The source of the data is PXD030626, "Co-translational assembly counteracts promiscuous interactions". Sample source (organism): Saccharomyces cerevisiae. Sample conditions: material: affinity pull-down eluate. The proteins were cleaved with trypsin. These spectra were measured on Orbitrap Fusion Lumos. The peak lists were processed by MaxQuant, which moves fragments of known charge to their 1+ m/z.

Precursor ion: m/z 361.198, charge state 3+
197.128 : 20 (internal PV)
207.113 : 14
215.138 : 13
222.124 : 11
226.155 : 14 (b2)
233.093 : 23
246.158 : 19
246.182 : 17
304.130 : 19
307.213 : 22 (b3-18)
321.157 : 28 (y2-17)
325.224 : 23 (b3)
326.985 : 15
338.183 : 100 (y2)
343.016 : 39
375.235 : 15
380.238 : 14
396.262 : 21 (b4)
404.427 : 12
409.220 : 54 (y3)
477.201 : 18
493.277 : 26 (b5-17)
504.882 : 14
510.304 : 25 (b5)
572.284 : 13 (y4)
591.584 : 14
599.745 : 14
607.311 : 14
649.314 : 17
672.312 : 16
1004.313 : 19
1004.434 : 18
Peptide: KPVANYAYR
How sure: 0.99
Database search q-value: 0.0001
Protein: RNA-binding protein NAB6 (NAB6, Q03735)
Residues: 8-16
Taxon: Saccharomyces cerevisiae
Measured neutral mass: 1080.572 Da